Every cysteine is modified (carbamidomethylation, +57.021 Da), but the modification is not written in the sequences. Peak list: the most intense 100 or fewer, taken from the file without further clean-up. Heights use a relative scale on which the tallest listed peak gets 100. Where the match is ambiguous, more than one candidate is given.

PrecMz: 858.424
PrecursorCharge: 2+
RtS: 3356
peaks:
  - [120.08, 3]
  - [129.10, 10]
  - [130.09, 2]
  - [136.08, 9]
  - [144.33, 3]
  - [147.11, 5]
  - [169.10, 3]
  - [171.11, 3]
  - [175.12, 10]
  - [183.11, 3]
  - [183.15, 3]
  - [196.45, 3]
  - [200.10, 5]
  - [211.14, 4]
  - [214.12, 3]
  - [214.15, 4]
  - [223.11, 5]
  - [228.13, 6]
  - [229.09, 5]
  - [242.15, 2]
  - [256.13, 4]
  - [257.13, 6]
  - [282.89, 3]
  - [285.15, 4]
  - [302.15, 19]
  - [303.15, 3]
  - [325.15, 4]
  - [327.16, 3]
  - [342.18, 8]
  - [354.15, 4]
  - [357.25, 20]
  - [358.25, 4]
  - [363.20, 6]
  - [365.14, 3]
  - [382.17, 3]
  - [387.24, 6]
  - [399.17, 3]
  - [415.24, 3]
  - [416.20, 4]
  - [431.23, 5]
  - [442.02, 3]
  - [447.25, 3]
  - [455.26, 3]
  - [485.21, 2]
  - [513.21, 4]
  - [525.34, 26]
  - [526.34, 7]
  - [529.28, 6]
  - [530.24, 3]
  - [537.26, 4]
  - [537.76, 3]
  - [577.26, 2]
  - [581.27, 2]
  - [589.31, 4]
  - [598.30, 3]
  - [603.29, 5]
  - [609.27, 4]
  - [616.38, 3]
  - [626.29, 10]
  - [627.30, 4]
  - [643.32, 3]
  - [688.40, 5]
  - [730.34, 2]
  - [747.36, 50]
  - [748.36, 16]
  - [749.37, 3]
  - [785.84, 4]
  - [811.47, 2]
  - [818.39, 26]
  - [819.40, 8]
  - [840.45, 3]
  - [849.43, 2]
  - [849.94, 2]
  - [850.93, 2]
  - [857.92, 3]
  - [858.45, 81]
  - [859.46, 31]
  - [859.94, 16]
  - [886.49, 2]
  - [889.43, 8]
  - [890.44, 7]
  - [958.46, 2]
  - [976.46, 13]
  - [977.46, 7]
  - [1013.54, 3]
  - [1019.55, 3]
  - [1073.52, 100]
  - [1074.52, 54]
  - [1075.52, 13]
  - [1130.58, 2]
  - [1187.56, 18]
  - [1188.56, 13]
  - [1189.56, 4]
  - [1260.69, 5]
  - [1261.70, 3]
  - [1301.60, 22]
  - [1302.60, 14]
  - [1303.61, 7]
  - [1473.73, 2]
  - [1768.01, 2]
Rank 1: LGMINNPSAAPSAETSR (0.99)
Modifications: none; Chemical formula: C70H118N22O26S; Theoretical neutral mass: 1714.8308 Da; Bonds covered: 11 of 16; Organism: Sparus aurata; Order not fixed by the main ion series: L1-G2, P11-E14, T15-S16
Ions assigned: 1073.52 y11; 1074.52 y11 M+1; 747.36 y7; 818.39 y8; 1301.60 y13; 302.15 b3; 1187.56 y12; 748.36 y7 M+1; 1302.60 y13 M+1; 1075.52 y11 M+2; 976.46 y10; 1188.56 y12 M+1; 626.29 b6-NH3; 175.12 y1; 889.43 y9; 819.40 y8 M+1; 342.18 internal INN; 890.44 y9 M+1; 977.46 y10 M+1; 1303.61 y13 M+2; 228.13 internal IN; 387.24 a4; 363.20 y3; 529.28 b5; 229.09 internal NN; 537.26 y11 2+; 1189.56 y12 M+2; 627.30 b6-NH3 M+1; 256.13 internal PSA; 416.20 internal GMIN; 171.11 b2; 327.16 internal PSAA; 537.76 y11 2+ M+1; 749.37 y7 M+2; 643.32 b6; 169.10 internal AP; 415.24 b4; 303.15 b3 M+1; 730.34 y7-NH3; 958.46 y10-H2O

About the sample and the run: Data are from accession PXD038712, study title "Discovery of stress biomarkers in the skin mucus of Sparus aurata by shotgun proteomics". Sample: Sparus aurata. Skin mucus diluted, solubilised with DTT/EDTA buffer, cleaned up with a 2D clean-up kit, SP3 preparation, trypsin/LysC digestion; nanoLC C18 (50 cm) on Q Exactive, positive DDA top-10 HCD. Experimental condition: material: skin mucus; treatment: hypoxia. Proteins were subjected to digestion with trypsin. Source instrument: Q Exactive.